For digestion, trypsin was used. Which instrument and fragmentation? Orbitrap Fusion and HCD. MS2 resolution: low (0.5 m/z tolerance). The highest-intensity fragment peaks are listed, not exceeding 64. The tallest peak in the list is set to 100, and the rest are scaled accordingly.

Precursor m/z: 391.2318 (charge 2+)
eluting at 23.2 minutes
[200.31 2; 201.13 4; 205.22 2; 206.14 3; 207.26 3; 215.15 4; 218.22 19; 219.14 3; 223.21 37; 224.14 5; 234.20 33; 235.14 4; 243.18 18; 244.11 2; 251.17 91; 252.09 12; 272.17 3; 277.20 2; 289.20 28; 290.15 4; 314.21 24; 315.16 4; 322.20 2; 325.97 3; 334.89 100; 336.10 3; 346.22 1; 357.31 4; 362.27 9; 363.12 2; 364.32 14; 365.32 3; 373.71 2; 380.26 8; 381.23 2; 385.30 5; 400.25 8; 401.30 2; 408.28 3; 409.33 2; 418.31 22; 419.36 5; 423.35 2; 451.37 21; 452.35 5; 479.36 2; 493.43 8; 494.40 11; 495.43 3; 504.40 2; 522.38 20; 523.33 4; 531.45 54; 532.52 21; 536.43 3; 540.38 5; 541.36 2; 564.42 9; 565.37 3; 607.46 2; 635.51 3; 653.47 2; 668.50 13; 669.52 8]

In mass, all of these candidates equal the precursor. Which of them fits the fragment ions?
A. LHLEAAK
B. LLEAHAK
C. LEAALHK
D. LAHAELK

LHLEAAK, listed as A. Looking at matched b and y ions, we get 11 for A, 5 for B, 7 for C and 5 for D.

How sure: near certain
Peak annotations: 218.22 -> y2, 223.21 -> a2, 251.17 -> b2, 289.20 -> y3, 334.89 -> y6 2+, 364.32 -> b3, 365.32 -> b3 isotope, 400.25 -> y4-H2O, 418.31 -> y4, 419.36 -> y4 isotope, 493.43 -> b4, 531.45 -> y5, 532.52 -> y5 isotope, 536.43 -> a5, 564.42 -> b5, 565.37 -> b5 isotope, 635.51 -> b6, 668.50 -> y6